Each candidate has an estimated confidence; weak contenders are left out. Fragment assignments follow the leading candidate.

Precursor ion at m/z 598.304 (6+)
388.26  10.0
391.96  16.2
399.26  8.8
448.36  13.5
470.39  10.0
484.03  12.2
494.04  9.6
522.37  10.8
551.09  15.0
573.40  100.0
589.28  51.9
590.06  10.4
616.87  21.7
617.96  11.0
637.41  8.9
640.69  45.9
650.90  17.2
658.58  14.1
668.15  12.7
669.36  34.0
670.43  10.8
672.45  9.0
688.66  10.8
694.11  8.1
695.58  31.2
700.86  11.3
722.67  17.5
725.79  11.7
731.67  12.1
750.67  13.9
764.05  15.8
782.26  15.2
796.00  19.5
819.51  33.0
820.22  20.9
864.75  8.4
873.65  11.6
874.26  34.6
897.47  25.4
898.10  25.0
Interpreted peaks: 399.26 [y3], 669.36 [y6], 782.26 [y7], 391.96 [y7++], 448.36 [y8++], 694.11 [y13++], 388.26 [b3], 616.87 [b11++], 819.51 [b22+++], 658.58 [y12++ or b17+++], 670.43 [y6 13C]
Ranking:
- IHHPDVSDSEDSKLQFHLIADAYAILGNVHSR | fairly high
Modified residues: none; Chemical formula: C158H242N46O50; Monoisotopic mass: 3583.7808 Da; Matched intensity: 24%; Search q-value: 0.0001; Observed mass: 3583.780 Da; Order taken from the database: I1-H3, P4-D11, S12-I19, A20-A22, Y23-A24, G27-V29, H30-R32

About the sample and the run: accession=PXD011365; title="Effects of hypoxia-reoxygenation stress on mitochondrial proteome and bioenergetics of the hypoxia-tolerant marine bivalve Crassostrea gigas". The material is from Magallana gigas. Sample conditions: material: gill mitochondria; extract: phosphoprotein-enriched mitochondrial proteins. The enzyme used for digestion was trypsin. The fragment scans are low resolution (about ±0.5 m/z).